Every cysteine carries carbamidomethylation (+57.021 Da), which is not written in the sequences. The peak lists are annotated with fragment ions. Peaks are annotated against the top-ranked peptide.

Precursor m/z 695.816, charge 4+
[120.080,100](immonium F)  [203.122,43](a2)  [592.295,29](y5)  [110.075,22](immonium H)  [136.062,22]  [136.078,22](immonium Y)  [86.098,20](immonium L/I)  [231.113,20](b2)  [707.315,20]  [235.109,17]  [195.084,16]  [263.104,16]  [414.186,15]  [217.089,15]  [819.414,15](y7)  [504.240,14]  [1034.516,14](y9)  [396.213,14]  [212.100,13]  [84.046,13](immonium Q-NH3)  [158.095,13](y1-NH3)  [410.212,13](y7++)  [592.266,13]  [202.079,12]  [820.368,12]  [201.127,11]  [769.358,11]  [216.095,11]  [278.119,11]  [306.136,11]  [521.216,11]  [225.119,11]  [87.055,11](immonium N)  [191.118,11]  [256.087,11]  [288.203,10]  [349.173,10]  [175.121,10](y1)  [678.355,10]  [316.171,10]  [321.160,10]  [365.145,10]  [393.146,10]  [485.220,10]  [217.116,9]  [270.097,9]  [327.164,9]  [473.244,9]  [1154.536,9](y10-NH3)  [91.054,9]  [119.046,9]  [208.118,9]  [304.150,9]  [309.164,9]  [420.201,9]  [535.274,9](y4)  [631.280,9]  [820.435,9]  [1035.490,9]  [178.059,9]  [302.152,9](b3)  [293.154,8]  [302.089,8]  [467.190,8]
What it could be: {"MVAFSNYFFDTTQGHSQINGCTVR": "highly likely, 90%"}
Monoisotopic mass: 2779.2483 Da
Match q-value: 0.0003
Source protein: Tryptophanase (tnaA, Q8XB34)
Protein positions: 128-151
Order taken from the database: M1-V2, F4-H15, S16-Q17, I18-N19, C21-V23

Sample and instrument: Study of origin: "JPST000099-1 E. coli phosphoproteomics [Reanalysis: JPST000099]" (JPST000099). The sample material stems from Escherichia coli. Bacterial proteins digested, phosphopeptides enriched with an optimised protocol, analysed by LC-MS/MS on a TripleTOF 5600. Sample conditions: extract: phosphopeptide enrichment. The protease here was trypsin. Instrument | TripleTOF 5600.